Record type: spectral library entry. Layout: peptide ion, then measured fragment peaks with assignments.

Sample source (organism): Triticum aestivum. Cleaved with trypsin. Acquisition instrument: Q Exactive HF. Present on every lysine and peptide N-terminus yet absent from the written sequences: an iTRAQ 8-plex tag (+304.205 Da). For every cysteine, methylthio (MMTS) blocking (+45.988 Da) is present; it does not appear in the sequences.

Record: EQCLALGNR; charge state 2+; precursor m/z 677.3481
110.071	27	?
136.075	52	?
139.086	26	?
141.093	29	?
141.102	29	?
143.099	32	?
143.108	15	?
145.100	20	?
145.109	38	?
147.108	24	?
149.116	17	?
158.092	13	y1-17
159.103	13	?
161.110	14	?
163.110	16	?
175.118	47	y1
199.107	18	?
201.183	100	?
203.183	45	?
205.190	27	?
209.710	17	?
209.723	14	?
209.741	10	?
219.194	53	?
221.194	32	?
223.200	16	?
227.102	14	?
303.297	11	?
305.211	34	cleaved tag
346.183	14	y3
390.298	11	?
418.292	93	?
434.251	37	b1
451.315	40	?
475.315	11	?
501.330	14	?
508.335	14	?
519.339	12	?
530.301	18	y5
531.377	17	?
552.360	20	?
562.308	19	b2
584.313	11	?
595.363	14	?
643.386	14	y6
645.420	31	?
668.338	11	precursor-18^2
708.450	12	?
711.305	13	b3
792.384	17	y7
822.494	19	?
824.390	19	b4
895.423	16	b5
902.423	11	?
920.439	36	y8
935.576	19	?
1031.471	16	?
1048.660	47	?
1049.481	84	?
1134.683	11	?
1135.497	16	?
1207.575	20	?
1209.579	23	?
1211.586	14	?
Conf.: secure

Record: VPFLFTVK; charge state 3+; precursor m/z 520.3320
103.054	3	?
129.102	2	?
139.086	3	?
141.093	6	?
141.102	5	?
143.100	7	?
145.100	6	?
145.109	7	?
147.109	4	?
149.116	2	?
153.109	4	?
161.110	2	?
167.055	5	?
173.128	9	?
175.119	3	?
176.107	4	?
201.184	16	?
203.183	7	?
205.190	2	?
215.121	3	?
217.133	8	PF-28 internal
219.194	13	?
221.128	5	FT-28 internal
221.194	7	?
223.200	2	?
231.112	6	FT-18 internal
233.131	3	?
233.165	3	FL-28 internal
245.128	10	PF internal
249.123	5	FT internal
251.169	9	?
261.159	2	FL internal
299.061	11	?
301.059	3	?
304.225	3	?
305.209	12	cleaved tag
324.703	2	?
344.197	3	?
344.976	2	?
345.977	3	?
358.212	4	PFL internal
374.230	2	?
376.283	10	a1
403.276	6	?
404.278	100	b1
416.037	2	?
450.311	3	?
451.314	54	y1
473.282	2	?
475.313	2	?
493.288	2	?
501.332	3	b2
550.383	20	y2
588.317	2	?
620.404	6	a3
647.396	3	?
648.398	46	b3
651.431	17	y3
733.488	4	a4
761.482	20	b4
780.491	4	y4-18
798.499	8	y4
908.545	2	b5
991.583	3	b6-18
Conf.: secure

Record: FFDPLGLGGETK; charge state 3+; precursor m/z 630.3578
102.055	5	immonium E
129.102	2	?
139.086	2	?
141.093	2	?
141.102	5	?
143.100	4	?
143.117	8	LG-28 internal
145.099	4	?
145.108	4	?
147.106	4	?
149.116	2	?
171.112	7	LG internal
183.149	6	PL-28 internal
185.092	5	DP-28 internal
187.071	4	GE internal
196.060	2	?
201.184	16	?
203.183	4	?
205.190	2	?
211.144	2	PL internal
213.087	2	DP internal
219.194	12	?
221.194	4	?
223.200	3	?
228.134	3	GLG internal
244.092	5	GGE internal
263.102	4	FD internal
268.165	8	PLG internal
276.685	3	y2^2
305.210	6	cleaved tag
334.179	2	?
345.140	2	GGET internal
357.690	2	?
360.712	2	y4-18^2
389.222	3	y5-18^2
406.216	16	?
424.282	6	a1
451.315	25	y1
452.278	25	b1
491.270	5	?
552.362	29	y2
559.253	2	?
571.351	5	a2
577.265	2	?
599.346	13	b2
616.372	2	?
663.396	2	y3-18
681.403	5	y3
713.371	7	?
714.372	100	b3
720.418	2	y4-18
738.426	16	y4
777.438	4	y5-18
794.447	2	?
795.447	34	y5
811.425	13	b4
896.513	5	a5
906.498	2	b5-18
908.529	2	y6
924.508	11	b5
965.552	8	y7
980.529	3	?
981.530	47	b6
1094.611	4	b7
Conf.: secure

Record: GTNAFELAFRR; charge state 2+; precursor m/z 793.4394
110.071	10	?
112.087	8	immonium R-17
136.075	5	?
141.093	11	?
143.100	12	?
145.100	11	?
145.109	11	?
147.109	10	?
157.108	5	y1-18
158.092	8	y1-17
161.110	6	?
163.111	7	?
175.119	100	y1
175.127	6	?
201.185	32	?
203.183	20	?
209.709	12	?
219.195	17	?
221.194	10	?
305.211	5	cleaved tag
362.230	13	b1
376.245	7	?
451.312	7	?
463.279	5	b2
476.265	11	?
506.308	5	?
508.336	9	?
577.321	9	b3
648.356	14	b4
662.408	8	y5
706.379	7	b10^2
715.390	30	?
735.463	5	?
761.842	6	?
762.417	5	?
763.423	7	?
763.923	12	?
767.430	5	a5
770.846	5	?
772.427	8	?
772.930	8	?
775.915	5	?
776.419	6	?
784.429	8	precursor-18^2
784.926	65	precursor-17^2
795.429	7	b5
853.454	5	?
901.481	5	?
924.467	24	b6
992.536	5	y8-17
1009.553	5	y8
1037.547	8	b7
1107.557	10	?
1108.573	11	b8
1125.572	15	?
1221.635	9	?
1264.646	15	?
1281.663	14	?
1383.761	7	a10
1411.756	21	b10
1422.741	5	?
1424.728	5	?
1429.771	7	?
1439.753	5	?
Conf.: secure

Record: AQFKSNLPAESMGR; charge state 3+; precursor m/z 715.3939
110.071	10	?
139.086	8	?
141.093	16	?
141.101	9	?
143.100	22	?
143.108	11	?
145.100	21	?
145.109	28	?
147.109	23	?
149.116	7	?
159.104	9	?
161.110	15	?
163.110	17	?
175.119	36	y1
201.184	79	?
203.184	41	?
205.190	13	?
208.720	25	?
208.733	11	?
219.194	43	?
221.194	27	?
303.298	10	?
305.208	20	cleaved tag
376.246	24	b1
392.239	10	?
418.292	22	?
433.267	9	?
450.213	15	y4
451.314	9	?
452.277	10	?
481.274	10	?
504.304	19	b2
507.269	46	?
548.367	8	?
626.385	55	?
626.669	10	?
626.721	81	?
642.875	15	b6^2
651.371	12	b3
679.406	7	?
685.424	7	?
699.418	10	b7^2
706.911	7	?
710.709	7	?
747.344	64	y7
786.978	15	?
787.475	19	?
794.428	9	?
821.434	8	?
860.427	10	y8
901.534	8	?
919.975	13	?
920.482	42	?
924.560	100	?
963.490	10	?
974.471	8	y9
980.532	9	?
992.524	7	?
1001.023	10	?
1002.542	8	?
1061.497	15	y10
1108.601	7	?
1126.629	34	?
1966.526	7	?
Conf.: secure